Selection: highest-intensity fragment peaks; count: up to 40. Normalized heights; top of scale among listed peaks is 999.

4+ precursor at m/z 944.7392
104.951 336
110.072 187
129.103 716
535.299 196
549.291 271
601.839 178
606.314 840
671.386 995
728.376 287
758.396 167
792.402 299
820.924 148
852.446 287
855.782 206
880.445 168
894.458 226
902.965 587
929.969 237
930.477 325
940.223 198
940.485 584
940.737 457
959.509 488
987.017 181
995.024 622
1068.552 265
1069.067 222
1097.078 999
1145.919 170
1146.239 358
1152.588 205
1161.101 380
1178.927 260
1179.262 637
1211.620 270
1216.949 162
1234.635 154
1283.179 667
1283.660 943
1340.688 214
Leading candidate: KIVNETQFHNPFQGFALTSTPSEIRFDPLTGQR, fairly confident
Monoisotopic mass: 3774.9118 Da | Observed mass: 3774.928 Da | Order not shown by the fragments: K1-I2, V3-H9, S19-T20, P21-E23, I24-D27, P28-R33
Peak labels:
- y6, 671.39
- y10^2, 601.84
- y13^2, 758.40
- y15^2, 852.45
- y16^2, 902.97
- y17^2, 959.51
- y18^2, 995.02
- y19^2, 1068.55
- y20^2, 1097.08
- y21^2, 1161.10
- y22^2, 1234.64
- y23^2, 1283.18
- y23^3, 855.78
- y31^3, 1178.93
- b9^2, 549.29
- b10, 1211.62
- b10^2, 606.31
- b12^2, 728.38
- b13^2, 792.40
- b14^2, 820.92
- b15^2, 894.46
- b16^2, 929.97
- y21-NH3^2, 1152.59
- p-H2O^4, 940.22
- p-NH3^4, 940.49
- immonium H, 110.07
- b16^2 isotope, 930.48
- p-NH3^4 isotope, 940.74
- y31^3 isotope, 1179.26

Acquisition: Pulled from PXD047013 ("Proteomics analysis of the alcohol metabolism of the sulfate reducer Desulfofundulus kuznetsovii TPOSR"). Biological source: Desulfofundulus sp. TPOSR. Conditions of this sample: strain: TPOSR (DSM 110707); genome: GCF_011393055.1; material: cells; treatment: lactate (20 mM) as electron donor; time: mid-exponential phase. Protease used: trypsin. Instrument: Orbitrap Exploris 480, HCD.